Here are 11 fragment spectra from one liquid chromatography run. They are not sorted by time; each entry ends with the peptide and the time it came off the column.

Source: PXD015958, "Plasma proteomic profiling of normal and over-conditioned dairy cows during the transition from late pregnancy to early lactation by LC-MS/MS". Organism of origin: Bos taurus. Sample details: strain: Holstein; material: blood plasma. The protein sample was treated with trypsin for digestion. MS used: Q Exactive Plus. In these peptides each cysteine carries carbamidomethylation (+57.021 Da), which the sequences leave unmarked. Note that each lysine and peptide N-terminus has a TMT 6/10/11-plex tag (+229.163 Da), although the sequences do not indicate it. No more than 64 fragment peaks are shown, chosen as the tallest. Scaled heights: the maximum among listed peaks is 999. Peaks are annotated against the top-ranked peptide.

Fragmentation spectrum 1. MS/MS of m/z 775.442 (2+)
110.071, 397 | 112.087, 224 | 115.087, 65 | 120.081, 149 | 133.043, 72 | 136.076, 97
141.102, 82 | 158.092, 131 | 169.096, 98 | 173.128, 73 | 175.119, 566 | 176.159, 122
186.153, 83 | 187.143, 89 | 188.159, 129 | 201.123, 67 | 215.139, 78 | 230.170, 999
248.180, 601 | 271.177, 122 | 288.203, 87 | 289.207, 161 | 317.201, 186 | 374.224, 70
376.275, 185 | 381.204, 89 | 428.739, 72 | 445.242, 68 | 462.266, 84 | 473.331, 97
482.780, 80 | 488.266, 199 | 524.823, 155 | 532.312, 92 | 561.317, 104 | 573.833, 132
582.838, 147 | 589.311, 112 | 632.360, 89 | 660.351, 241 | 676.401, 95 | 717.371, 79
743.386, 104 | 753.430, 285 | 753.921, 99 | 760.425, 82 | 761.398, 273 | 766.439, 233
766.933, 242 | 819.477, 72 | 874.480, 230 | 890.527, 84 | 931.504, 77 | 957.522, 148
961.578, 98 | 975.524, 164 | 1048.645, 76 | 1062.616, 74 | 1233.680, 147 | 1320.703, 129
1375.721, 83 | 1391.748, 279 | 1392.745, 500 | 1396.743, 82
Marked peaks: 112.087 Imm-R-NH3, 158.092 y1-NH3, 175.119 y1, 230.170 intact tag, 271.177 y2-NH3, 288.203 y2, 289.207 a1, 317.201 b1, 374.224 b2, 445.242 y4-NH3, 462.266 y4, 488.266 b3, 561.317 a4, 589.311 b4, 632.360 a5, 660.351 b5, 676.401 y6, 743.386 b6-H2O, 761.398 b6, 766.439 prec-H2O²⁺, 766.933 prec-NH3²⁺, 874.480 b7, 890.527 y8, 957.522 b8-H2O, 975.524 b8, 1062.616 y10, 1233.680 y12
Best match: SGNTATLTISSLR
Reliability: confident
RT: 64.9 min

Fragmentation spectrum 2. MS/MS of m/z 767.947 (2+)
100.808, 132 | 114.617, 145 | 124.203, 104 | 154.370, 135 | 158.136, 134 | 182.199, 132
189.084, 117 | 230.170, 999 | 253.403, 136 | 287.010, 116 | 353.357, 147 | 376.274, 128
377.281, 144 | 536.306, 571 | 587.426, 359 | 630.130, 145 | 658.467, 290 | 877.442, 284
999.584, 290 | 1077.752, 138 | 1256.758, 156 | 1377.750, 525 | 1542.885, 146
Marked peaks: 230.170 intact tag, 376.274 y1, 536.306 y2, 587.426 b1, 658.467 b2, 999.584 b5
Best match: KAPEDCK
Reliability: confident
RT: 37.8 min

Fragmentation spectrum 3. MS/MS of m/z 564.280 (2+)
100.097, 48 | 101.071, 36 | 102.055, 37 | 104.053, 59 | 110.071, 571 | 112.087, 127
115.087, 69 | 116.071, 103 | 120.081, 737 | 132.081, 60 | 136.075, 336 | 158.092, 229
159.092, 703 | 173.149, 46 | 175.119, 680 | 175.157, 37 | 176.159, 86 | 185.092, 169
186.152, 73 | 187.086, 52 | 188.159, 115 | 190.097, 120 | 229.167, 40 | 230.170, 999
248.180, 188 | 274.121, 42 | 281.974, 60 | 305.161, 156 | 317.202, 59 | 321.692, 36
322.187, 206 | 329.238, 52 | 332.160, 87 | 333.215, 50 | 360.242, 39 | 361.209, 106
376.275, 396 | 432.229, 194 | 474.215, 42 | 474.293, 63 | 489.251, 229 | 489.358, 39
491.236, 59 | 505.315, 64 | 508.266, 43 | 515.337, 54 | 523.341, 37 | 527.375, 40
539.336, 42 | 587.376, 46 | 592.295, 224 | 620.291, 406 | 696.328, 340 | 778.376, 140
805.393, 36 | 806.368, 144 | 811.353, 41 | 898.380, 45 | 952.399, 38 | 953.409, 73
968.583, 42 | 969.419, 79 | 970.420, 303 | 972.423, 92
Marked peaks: 104.053 Imm-M, 112.087 Imm-R-NH3, 120.081 Imm-F, 158.092 y1-NH3, 159.092 Imm-W, 175.119 y1, 230.170 intact tag, 305.161 y2-NH3, 317.202 b1, 322.187 y2, 432.229 b2, 489.251 b3, 491.236 y3-NH3, 508.266 y3, 592.295 a4, 620.291 b4, 696.328 y5, 778.376 a5, 806.368 b5, 811.353 y6
Best match: SDGMWFR
Reliability: confident
RT: 71.8 min

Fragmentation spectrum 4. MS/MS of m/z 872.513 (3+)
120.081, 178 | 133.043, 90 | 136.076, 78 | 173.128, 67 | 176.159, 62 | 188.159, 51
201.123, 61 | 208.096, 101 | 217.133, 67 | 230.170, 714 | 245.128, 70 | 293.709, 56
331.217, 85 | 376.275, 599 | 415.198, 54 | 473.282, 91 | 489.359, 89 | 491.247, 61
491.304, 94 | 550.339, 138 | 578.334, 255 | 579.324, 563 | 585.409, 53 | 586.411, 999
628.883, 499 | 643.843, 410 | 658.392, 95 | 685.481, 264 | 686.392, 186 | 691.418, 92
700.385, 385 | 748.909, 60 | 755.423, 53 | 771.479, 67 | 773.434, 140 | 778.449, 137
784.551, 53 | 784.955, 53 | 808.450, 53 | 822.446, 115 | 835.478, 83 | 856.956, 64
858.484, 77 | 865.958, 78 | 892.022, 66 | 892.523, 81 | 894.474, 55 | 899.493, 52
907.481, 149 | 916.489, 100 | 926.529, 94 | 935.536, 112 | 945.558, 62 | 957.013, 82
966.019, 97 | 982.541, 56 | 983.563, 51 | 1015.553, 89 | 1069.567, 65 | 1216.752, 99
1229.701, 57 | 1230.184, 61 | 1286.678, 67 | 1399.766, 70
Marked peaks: 120.081 Imm-F, 133.043 Imm-C(cam), 173.128 int TV-CO, 201.123 int TV, 217.133 int PF-CO, 230.170 intact tag, 245.128 int PF, 293.709 y3²⁺, 331.217 b1, 376.275 y1, 473.282 b4²⁺, 489.359 y2, 491.247 b2, 579.324 b6²⁺, 586.411 y3, 643.843 b7²⁺, 685.481 y4, 700.385 b8²⁺, 748.909 b9²⁺, 778.449 y12-H2O²⁺, 784.551 y5, 822.446 b10²⁺, 856.956 b11-H2O²⁺, 865.958 b11²⁺, 907.481 b12-H2O²⁺, 916.489 b12²⁺, 945.558 b4, 957.013 b13-H2O²⁺, 966.019 b13²⁺, 1015.553 b14²⁺, 1216.752 y9, 1286.678 b7, 1399.766 b8
Best match: TCPKPDELPFSTVVPLK
Reliability: probable
Probable co-eluting peptide: ESGPSLVKPSQTLSLTCTASGFSLSDK [z=4] - 491.304 y2, 578.334 y3, 691.418 y4, 982.541 y7, 1069.567 y8
RT: 83.3 min

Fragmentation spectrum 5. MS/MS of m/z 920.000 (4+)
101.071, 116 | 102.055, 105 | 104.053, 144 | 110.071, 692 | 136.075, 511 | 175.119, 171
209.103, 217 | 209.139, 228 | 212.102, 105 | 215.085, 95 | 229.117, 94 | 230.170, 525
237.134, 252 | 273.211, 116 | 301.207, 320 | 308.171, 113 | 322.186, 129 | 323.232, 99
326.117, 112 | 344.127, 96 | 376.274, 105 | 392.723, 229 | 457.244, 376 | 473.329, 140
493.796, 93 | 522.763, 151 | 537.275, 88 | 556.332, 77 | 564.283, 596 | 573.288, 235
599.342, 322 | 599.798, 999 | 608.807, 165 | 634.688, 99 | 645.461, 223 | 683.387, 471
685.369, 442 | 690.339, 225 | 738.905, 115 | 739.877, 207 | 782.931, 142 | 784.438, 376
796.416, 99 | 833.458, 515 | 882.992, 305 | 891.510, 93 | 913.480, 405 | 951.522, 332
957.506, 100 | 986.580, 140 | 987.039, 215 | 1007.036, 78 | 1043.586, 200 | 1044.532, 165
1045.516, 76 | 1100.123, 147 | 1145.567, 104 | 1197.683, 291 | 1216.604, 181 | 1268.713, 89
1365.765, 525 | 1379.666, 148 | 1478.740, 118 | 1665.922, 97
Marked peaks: 101.071 Imm-Q, 102.055 Imm-E, 104.053 Imm-M, 110.071 Imm-H, 136.075 Imm-Y, 175.119 y1, 209.103 int AH, 209.139 int HV-CO, 212.102 int PN, 229.117 int EV, 230.170 intact tag, 237.134 int HV, 273.211 a1, 301.207 b1, 308.171 int AHV, 322.186 int LAH, 323.232 y3²⁺, 493.796 y6²⁺, 556.332 b4, 599.342 y8²⁺, 634.688 y15³⁺, 645.461 y3, 683.387 y10²⁺, 685.369 b5, 738.905 y11-NH3²⁺, 782.931 y12²⁺, 784.438 b6, 833.458 y13²⁺, 882.992 y14²⁺, 913.480 b7, 951.522 y15²⁺, 986.580 y6, 987.039 y16²⁺, 1043.586 y17²⁺, 1100.123 y18²⁺, 1145.567 b9, 1197.683 y8, 1216.604 b10, 1268.713 y9, 1365.765 y10, 1379.666 b11, 1478.740 b12, 1665.922 y13
Best match: APSAEVEMTAYVILAHVTAQPAPNPEDLKR
Reliability: confident
RT: 101.1 min

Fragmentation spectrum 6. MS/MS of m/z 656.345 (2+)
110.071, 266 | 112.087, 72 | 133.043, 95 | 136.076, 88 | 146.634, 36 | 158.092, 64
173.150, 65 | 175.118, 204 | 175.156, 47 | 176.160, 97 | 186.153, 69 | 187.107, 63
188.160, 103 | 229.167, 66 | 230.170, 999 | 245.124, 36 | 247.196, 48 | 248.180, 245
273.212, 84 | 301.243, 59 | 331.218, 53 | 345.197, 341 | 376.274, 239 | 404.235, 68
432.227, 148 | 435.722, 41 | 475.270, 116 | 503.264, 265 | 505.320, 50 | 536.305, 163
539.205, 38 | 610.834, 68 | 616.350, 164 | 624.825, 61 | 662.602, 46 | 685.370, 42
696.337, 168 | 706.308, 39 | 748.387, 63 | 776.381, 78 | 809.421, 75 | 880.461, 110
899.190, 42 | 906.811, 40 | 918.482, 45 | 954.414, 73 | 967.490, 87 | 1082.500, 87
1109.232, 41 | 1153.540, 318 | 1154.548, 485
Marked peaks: 133.043 Imm-C(cam), 230.170 intact tag, 345.197 b1, 376.274 y1, 404.235 a2, 432.227 b2, 475.270 a3, 503.264 b3, 536.305 y2, 616.350 b4, 696.337 y3, 748.387 a5, 776.381 b5, 809.421 y4, 880.461 y5, 967.490 y6
Best match: DSALCCK
Reliability: confident
RT: 48.6 min

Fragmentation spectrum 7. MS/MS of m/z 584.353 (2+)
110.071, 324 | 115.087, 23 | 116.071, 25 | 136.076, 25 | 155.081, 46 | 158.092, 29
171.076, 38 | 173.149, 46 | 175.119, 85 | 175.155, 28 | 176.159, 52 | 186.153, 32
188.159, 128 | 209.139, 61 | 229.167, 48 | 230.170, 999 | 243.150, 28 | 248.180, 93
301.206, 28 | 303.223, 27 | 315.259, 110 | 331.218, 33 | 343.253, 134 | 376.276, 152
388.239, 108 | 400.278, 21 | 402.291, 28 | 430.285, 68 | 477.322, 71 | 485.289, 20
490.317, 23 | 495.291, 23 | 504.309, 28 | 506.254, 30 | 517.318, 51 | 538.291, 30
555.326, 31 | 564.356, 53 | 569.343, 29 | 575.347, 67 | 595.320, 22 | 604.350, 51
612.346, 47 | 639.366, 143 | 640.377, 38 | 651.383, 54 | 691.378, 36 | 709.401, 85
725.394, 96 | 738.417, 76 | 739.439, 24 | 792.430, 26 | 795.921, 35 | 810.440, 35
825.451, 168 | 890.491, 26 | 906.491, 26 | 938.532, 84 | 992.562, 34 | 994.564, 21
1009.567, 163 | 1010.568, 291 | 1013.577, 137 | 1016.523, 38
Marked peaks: 230.170 intact tag, 315.259 a1, 343.253 b1, 376.276 y1, 402.291 a2, 430.285 b2, 477.322 y2, 517.318 b3, 564.356 y3, 575.347 prec-H2O²⁺, 604.350 b4, 651.383 y4, 691.378 b5, 738.417 y5, 792.430 b6, 825.451 y6
Best match: LSSSSTK
Reliability: confident
RT: 42.0 min

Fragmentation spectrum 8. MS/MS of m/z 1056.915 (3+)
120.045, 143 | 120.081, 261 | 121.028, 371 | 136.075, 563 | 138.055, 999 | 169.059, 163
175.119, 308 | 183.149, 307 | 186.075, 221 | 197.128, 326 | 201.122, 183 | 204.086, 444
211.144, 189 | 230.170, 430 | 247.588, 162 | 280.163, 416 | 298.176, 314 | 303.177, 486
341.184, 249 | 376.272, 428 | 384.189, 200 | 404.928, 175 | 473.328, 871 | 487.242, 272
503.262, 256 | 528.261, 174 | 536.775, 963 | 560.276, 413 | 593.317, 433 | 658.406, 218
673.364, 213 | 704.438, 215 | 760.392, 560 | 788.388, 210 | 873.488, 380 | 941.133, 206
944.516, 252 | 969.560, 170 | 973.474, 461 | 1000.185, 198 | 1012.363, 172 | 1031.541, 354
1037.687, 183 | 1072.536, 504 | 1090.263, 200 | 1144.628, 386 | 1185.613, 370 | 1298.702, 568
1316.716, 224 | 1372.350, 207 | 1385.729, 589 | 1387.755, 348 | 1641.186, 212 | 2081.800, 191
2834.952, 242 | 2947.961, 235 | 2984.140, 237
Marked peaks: 175.119 y1, 230.170 intact tag, 280.163 int LSP-H2O, 298.176 int LSP, 303.177 y2, 384.189 int PTAN, 503.262 b3, 560.276 y5, 673.364 y6, 760.392 y7, 788.388 b6, 873.488 y8, 944.516 y9, 973.474 b8, 1031.541 y10, 1072.536 b9, 1144.628 y11, 1185.613 b10, 1298.702 b11, 1316.716 y13, 1385.729 b12, 1387.755 y14
Best match: SGESPTANVLLSPLSVATALSALSLGAEQR
Reliability: confident
RT: 122.6 min

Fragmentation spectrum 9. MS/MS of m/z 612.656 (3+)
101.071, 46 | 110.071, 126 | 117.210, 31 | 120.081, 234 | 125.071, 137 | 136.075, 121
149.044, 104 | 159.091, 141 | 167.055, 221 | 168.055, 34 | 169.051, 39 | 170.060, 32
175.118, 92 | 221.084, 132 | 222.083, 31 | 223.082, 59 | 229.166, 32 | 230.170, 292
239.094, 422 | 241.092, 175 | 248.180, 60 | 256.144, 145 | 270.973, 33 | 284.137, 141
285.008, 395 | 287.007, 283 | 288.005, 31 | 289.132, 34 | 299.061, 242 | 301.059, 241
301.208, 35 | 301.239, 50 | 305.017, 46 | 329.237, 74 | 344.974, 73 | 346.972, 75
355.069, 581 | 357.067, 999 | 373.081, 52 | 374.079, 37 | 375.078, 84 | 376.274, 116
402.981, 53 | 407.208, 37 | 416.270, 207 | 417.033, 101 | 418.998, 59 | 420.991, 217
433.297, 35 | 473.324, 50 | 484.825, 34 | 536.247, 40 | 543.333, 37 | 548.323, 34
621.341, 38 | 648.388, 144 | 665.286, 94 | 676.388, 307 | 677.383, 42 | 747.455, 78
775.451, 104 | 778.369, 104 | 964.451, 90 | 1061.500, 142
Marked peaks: 136.075 Imm-Y, 159.091 Imm-W, 175.118 y1, 230.170 intact tag, 289.132 y2-NH3, 301.239 a1, 329.237 b1, 407.208 y3, 416.270 b2, 536.247 y4, 648.388 a4, 665.286 y5, 676.388 b4, 747.455 a5, 775.451 b5, 778.369 y6, 964.451 y7, 1061.500 y8
Best match: VSPYVPWIEETMR
Reliability: confident
RT: 93.2 min

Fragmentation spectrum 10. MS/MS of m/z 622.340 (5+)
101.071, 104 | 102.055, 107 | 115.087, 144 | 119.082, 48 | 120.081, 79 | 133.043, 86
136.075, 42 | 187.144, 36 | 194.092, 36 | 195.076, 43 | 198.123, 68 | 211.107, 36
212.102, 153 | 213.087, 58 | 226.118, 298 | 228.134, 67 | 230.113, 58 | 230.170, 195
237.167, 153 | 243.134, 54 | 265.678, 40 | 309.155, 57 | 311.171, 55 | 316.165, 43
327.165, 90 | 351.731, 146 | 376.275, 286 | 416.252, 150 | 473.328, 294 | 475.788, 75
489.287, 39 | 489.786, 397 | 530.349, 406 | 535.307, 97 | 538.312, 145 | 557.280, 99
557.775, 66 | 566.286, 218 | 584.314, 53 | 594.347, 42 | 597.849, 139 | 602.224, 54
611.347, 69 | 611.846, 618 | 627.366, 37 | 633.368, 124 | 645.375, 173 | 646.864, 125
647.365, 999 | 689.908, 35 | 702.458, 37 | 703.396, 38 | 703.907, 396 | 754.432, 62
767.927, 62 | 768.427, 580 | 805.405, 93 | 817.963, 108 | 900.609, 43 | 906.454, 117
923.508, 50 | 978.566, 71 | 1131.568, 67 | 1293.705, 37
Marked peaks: 101.071 Imm-Q, 102.055 Imm-E, 120.081 Imm-F, 133.043 Imm-C(cam), 198.123 int PQ-CO, 212.102 int QT-H2O, 226.118 int PQ, 228.134 int VQ, 230.113 int QT, 230.170 intact tag, 237.167 y2²⁺, 243.134 int LE, 265.678 y3²⁺, 309.155 int PQT-H2O, 316.165 int PFA, 327.165 int PQT, 351.731 b2²⁺, 376.275 y1, 416.252 b3²⁺, 473.328 y2, 489.786 b4²⁺, 530.349 y3, 538.312 b5²⁺, 557.280 y8-H2O²⁺, 557.775 y8-NH3²⁺, 566.286 y8²⁺, 602.224 int PQTCD, 611.846 b6²⁺, 627.366 y4-H2O, 645.375 y4, 647.365 b7²⁺, 702.458 b2, 703.907 b8²⁺, 768.427 b9²⁺, 805.405 y5, 817.963 b10²⁺, 906.454 y6, 923.508 b12-H2O²⁺, 978.566 b4, 1131.568 y8
Best match: KDEFPFALEVQTLPQTCDGPK
Reliability: confident
RT: 87.9 min

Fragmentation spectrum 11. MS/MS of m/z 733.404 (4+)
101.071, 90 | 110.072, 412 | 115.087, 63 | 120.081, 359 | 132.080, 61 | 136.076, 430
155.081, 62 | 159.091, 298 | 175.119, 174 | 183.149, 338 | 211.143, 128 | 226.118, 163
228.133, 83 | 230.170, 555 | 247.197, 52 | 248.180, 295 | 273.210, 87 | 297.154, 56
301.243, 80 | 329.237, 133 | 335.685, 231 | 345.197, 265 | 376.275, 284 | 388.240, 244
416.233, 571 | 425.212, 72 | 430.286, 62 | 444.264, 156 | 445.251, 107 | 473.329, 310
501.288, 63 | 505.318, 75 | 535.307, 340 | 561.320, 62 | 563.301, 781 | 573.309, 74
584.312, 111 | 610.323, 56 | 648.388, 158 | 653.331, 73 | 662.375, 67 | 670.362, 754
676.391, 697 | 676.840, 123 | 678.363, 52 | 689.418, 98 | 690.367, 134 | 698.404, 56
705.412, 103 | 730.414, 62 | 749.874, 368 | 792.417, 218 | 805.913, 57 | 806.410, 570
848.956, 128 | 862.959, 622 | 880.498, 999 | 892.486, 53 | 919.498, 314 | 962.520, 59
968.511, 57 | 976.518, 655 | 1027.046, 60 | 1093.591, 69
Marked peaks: 101.071 Imm-Q, 120.081 Imm-F, 175.119 y1, 183.149 int PI-CO, 211.143 int PI, 226.118 int PQ, 228.133 int LN, 230.170 intact tag, 297.154 int PQA, 301.243 a1, 329.237 b1, 335.685 y6²⁺, 425.212 int PQAQ, 444.264 b2, 445.251 y4, 573.309 y5, 653.331 y6-NH3, 670.362 y6, 678.363 b4, 749.874 b11²⁺, 806.410 b12²⁺, 862.959 b13²⁺, 880.498 y8, 919.498 b14²⁺, 976.518 b15²⁺
Best match: VDFSLSSDRDFILLNVPIPQAQAR
Reliability: confident
RT: 100.1 min